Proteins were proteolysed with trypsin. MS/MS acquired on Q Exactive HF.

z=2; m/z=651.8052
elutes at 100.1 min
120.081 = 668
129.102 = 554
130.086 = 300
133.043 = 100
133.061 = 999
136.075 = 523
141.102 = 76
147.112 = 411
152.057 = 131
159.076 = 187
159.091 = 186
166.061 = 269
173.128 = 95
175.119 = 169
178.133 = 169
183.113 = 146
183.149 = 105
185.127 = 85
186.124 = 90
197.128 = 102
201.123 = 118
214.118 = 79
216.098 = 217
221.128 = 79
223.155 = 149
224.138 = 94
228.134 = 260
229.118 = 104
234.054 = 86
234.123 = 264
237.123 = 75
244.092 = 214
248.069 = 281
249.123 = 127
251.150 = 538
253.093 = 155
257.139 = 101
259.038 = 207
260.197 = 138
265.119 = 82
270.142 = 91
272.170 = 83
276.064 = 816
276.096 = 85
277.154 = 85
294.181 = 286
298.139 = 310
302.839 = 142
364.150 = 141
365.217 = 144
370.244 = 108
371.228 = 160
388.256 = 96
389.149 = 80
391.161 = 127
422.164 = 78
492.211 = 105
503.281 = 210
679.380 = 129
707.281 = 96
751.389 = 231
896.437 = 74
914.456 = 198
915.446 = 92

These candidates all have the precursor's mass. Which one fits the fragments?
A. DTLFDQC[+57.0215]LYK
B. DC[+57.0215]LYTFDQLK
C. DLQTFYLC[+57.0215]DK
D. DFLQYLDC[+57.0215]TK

B fits best. Matches among the b and y ions: 1 for A, 8 for B, 3 for C and 1 for D.

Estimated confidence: very high, 99%
What each peak is:
276.06	b2
120.08	immonium F
129.10	y1-H2O
136.08	immonium Y
147.11	y1
130.09	y1-NH3
248.07	a2
751.39	y6
503.28	y4
914.46	y7
371.23	y3-NH3
364.15	int(TFD)
260.20	y2
391.16	int(FDQ)
370.24	y3-H2O
133.04	immonium C(cam)
388.26	y3
389.15	b3
896.44	y7-H2O